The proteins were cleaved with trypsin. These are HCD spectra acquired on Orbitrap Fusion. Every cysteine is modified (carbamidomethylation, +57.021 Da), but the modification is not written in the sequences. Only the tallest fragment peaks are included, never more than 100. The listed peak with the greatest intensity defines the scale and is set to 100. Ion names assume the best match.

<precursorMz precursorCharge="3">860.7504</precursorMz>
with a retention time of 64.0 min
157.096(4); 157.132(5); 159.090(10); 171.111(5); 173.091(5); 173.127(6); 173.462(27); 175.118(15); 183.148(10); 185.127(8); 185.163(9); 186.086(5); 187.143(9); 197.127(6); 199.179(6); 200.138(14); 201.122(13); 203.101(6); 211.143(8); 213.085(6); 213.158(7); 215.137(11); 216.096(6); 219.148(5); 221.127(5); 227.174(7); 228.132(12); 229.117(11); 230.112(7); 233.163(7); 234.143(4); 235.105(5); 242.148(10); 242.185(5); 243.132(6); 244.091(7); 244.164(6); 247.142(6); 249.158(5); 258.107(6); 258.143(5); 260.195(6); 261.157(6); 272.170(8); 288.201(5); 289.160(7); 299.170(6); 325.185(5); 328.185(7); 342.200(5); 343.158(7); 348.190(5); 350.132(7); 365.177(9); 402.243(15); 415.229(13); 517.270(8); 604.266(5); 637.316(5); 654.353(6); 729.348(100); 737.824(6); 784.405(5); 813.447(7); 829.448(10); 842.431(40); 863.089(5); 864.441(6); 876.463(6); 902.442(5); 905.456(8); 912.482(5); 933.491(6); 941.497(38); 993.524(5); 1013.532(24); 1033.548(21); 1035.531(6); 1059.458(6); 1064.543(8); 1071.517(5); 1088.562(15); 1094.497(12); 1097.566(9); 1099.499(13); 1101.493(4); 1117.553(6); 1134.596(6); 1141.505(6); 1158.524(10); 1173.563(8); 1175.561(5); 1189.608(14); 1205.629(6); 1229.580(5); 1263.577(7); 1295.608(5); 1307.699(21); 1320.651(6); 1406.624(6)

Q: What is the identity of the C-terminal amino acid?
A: Arginine, i.e. R.

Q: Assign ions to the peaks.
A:
y1+: 175.118
y3+: 289.160
y4+: 402.243
y5+: 517.270
y7+: 729.348
y7++: 365.177
y8+: 842.431
y9+: 941.497
y10+: 1088.562
y11+: 1189.608
b3+: 242.148
b11+: 1099.499
b14-H2O++: 737.824
int. IGG: 228.132
int. DIGG: 343.158
int. TFV: 348.190
int. EGY: 350.132

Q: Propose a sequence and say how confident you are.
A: GALKPMADEEGYETFVIPDDIGGR 99%

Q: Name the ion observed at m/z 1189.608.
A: m/z 1189.608 is assigned as y11+, that is, the last 11 residues (TFVIPDDIGGR), charge 1+.

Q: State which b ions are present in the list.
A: b3 and b11.